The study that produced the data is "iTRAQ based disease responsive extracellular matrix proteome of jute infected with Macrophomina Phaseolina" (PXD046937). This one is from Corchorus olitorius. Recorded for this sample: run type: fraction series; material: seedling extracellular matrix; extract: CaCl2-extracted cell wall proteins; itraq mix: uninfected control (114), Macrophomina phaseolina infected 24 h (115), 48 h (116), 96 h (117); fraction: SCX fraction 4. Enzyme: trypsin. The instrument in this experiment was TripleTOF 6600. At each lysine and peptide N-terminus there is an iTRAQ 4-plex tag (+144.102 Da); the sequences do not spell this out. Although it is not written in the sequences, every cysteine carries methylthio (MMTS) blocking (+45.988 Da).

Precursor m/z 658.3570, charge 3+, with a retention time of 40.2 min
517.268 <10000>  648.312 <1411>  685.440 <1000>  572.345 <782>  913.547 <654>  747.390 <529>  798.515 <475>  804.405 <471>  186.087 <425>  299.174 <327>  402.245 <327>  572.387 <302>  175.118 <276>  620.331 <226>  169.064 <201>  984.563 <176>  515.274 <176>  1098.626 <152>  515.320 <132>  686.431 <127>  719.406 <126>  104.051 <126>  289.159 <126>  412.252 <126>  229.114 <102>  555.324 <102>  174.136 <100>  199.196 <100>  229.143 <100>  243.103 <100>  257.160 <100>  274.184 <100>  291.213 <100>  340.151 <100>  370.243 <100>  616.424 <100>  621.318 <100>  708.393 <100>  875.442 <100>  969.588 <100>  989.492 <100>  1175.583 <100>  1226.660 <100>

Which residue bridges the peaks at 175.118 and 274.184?
The gap amounts to 99.066; the matching residue is valine (V) at residue mass 99.068.

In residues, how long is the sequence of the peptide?
Residue count: 18.

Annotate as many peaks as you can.
175.12,y1 +R
274.18,y2 +V
515.32,y4 +QI
572.35,y5 +G
685.44,y6 +L
798.52,y7 +I
913.55,y8 +D
1098.63,y10 +NA
289.16,b2 +GS
402.25,b3 +I
517.27,b4 +D
648.31,b5 +M
747.39,b6 +V
804.41,b7 +G
875.44,b8 +A
989.49,b9 +N
257.16,y2-NH3
370.24,y3-NH3
555.32,y5-NH3
174.14,a1
186.09,int(AN)
412.25,int(ILGQ)
104.05,Imm-M

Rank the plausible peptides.
GSIDMVGANADILGQIVR
Confidence: firm, 99%

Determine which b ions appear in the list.
b2, b3, b4, b5, b6, b7, b8 and b9.